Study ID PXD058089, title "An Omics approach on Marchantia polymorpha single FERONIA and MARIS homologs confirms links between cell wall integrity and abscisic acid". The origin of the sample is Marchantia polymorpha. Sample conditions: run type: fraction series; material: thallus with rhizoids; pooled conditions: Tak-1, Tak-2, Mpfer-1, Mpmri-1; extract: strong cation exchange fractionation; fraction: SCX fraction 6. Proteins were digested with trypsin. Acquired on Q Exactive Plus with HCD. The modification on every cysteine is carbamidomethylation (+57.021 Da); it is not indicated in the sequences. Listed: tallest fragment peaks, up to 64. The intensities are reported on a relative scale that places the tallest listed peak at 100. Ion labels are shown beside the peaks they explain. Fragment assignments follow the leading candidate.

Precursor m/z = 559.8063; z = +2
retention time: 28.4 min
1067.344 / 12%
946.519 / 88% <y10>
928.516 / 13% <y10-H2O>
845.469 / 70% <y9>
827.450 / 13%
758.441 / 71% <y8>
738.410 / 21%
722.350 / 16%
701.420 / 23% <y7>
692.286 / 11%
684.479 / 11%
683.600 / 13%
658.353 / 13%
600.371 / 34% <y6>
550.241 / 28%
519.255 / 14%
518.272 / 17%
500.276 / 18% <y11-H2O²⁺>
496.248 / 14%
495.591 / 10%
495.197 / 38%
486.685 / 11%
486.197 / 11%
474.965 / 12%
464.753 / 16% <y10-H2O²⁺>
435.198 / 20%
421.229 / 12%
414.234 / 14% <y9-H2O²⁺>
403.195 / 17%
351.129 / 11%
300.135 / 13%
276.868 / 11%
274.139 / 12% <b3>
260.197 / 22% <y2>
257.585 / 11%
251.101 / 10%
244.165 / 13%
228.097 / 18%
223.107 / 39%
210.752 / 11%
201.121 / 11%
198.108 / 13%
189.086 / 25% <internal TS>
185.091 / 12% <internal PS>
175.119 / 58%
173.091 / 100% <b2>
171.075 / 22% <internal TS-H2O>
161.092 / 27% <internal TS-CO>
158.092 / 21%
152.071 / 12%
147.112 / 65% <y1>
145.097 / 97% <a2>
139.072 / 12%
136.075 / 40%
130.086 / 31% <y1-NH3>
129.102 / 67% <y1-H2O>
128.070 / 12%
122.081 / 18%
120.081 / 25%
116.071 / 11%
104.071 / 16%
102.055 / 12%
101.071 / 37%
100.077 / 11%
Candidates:
#1 TATSGTGPSVIK (prob. 0.99)
Mods: none | Chemical formula: C47H83N13O18 | Theoretical neutral mass: 1117.5979 Da | Precursor error: +0.1 ppm | Matched intensity: 52% | Bonds covered: 7 of 11 | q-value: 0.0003